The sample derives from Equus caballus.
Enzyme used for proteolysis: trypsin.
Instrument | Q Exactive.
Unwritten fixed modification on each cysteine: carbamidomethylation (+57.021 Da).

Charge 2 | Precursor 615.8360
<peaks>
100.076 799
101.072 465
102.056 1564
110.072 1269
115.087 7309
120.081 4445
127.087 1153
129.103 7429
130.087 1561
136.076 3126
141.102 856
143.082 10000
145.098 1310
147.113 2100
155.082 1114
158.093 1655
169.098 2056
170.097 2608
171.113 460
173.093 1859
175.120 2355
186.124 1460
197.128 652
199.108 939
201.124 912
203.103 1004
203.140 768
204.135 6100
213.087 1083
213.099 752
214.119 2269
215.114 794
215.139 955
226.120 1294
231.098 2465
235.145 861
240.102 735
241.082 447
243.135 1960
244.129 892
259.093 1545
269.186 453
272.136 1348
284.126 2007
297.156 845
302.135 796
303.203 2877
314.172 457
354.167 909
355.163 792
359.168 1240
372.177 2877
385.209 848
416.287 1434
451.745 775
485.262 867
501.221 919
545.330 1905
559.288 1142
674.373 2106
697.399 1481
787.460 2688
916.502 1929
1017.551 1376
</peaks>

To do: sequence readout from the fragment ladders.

The precursor's neutral mass is 1229.657 Da, given m/z 615.8360 and charge 2+.

y series, C-terminal end first, starting from the mass of water plus a proton (19.018):
y1 147.113: +128.095 = K
y2 204.135: +57.022 = G
y3 303.203: +99.068 = V
y4 416.287: +113.084 = L/I
y5 545.330: +129.043 = E
y6 674.373: +129.043 = E
y7 787.460: +113.087 = L/I
y8 916.502: +129.042 = E
y9 1017.551: +101.049 = T
Delta mass, final y ion to intact peptide (MH+): 213.11 = a gap (could be G + R, or N + V, in either order)

In the b series, reading runs from the N-terminus and begins at a proton (1.007):
b2 143.082: +142.075 = tentatively A + A
b3 214.119: +71.037 = A

Reading, N- to C-terminus: (142.075 Da)ATELEELVGK (unresolved stretches are given as masses). L stands for leucine or isoleucine, which have the same mass.

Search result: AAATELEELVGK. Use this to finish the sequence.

Gap 142.075 -> AA (142.074)
Total: 1229.650 Da calculated, 1229.657 Da from the precursor.

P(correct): 99%
Peaks accounted for:
E immonium: 102.056
a2: 115.087
y1-H2O: 129.103
y1-NH3: 130.087
b2: 143.082
y1: 147.113
a3: 186.124
y2: 204.135
b3: 214.119
int. AAT-H2O: 226.120
int. AAT: 244.129
int. ATE-H2O: 284.126
b4-H2O: 297.156
int. ATE: 302.135
y3: 303.203
int. ELE-H2O: 354.167
int. ELE: 372.177
y4: 416.287
int. LEEL: 485.262
int. ELEE: 501.221
y5: 545.330
y6: 674.373
y7: 787.460
y8: 916.502
y9: 1017.551